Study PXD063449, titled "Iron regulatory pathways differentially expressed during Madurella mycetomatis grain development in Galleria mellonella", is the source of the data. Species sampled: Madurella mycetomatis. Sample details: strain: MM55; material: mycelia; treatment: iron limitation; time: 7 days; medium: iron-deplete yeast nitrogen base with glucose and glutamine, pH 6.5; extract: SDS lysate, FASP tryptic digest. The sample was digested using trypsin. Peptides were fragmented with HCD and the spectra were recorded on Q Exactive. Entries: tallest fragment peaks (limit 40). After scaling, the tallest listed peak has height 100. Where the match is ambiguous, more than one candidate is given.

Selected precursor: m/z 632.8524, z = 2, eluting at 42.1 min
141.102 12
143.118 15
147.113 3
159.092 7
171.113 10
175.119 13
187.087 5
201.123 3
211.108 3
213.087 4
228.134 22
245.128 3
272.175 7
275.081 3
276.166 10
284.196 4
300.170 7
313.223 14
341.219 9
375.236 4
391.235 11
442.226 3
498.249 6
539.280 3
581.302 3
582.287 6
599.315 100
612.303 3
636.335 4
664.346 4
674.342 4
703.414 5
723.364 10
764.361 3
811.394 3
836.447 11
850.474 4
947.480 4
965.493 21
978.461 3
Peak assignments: 143.118 = a2, 171.113 = b2, 175.119 = y1, 213.087 = internal-PD, 228.134 = b3, 276.166 = y2, 284.196 = internal-GII, 313.223 = a4, 341.219 = b4, 539.280 = y10-NH3²⁺, 581.302 = y5-H2O, 582.287 = y5-NH3, 599.315 = y5, 811.394 = y7
Suggested sequence: AVGIIPDPPETR, probability 0.90
Modifications: none | Monoisotopic mass: 1263.6823 Da | Explained intensity: 58% | Bonds covered: 7 of 11 | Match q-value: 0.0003 | Protein: IMP-specific 5'-nucleotidase 1 (MMYC01_208321, A0A175VYH9) | Species: Madurella mycetomatis | Observed mass: 1263.690 Da
Apparently also in the isolation window: LWELSTGTTTR (2+), giving 300.170 = b2, 636.335 = y6, 723.364 = y7, 836.447 = y8, 965.493 = y9